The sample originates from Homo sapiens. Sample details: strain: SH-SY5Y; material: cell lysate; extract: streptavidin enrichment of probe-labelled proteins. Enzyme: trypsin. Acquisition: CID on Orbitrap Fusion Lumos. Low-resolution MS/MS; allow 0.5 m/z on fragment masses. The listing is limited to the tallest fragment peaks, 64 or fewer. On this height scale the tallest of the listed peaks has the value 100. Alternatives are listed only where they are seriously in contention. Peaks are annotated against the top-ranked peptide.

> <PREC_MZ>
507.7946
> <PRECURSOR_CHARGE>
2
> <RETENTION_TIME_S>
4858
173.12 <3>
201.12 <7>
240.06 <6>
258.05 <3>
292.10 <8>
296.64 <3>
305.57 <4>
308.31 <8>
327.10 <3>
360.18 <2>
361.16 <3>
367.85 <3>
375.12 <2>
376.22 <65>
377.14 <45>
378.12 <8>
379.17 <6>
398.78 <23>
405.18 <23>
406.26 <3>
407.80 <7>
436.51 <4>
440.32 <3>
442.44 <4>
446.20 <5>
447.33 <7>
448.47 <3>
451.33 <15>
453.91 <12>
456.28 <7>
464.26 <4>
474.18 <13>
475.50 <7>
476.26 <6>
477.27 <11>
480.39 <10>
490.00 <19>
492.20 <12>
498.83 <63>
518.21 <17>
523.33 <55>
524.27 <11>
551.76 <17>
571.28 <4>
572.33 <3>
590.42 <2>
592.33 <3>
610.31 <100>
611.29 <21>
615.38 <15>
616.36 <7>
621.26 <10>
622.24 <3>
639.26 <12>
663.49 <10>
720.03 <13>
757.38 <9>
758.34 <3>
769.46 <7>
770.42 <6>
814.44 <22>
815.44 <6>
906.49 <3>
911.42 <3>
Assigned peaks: a2+ (173.12), b2+ (201.12), b3-H2O+ (240.06), b3+ (258.05), y1+ (376.22), y5-H2O++ (398.78), b4+ (405.18), b4+ isotope (406.26), y5++ (407.80), y6++ (451.33), a5+ (464.26), b5-H2O+ (474.18), b5+ (492.20), precursor-H2O++ (498.83), y2+ (523.33), y2+ isotope (524.27), y3-H2O+ (592.33), y3+ (610.31), y3+ isotope (611.29), b6-H2O+ (621.26), b6-H2O+ isotope (622.24), b6+ (639.26), y4+ (757.38), y4+ isotope (758.34), y5+ (814.44), y5+ isotope (815.44)
Likeliest peptide: LSGFSFK[+229.1629]
Chance of being right: 0.99
PTMs: a TMT 6/10/11-plex tag on K7; Monoisotopic mass: 1013.5749 Da; Precursor error: -0.2 ppm; Cleavages seen: 6 of 6; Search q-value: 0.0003; Protein: Myristoylated alanine-rich C-kinase substrate (MARCKS, P29966); Residues: 166-172; Neutral mass: 1013.575 Da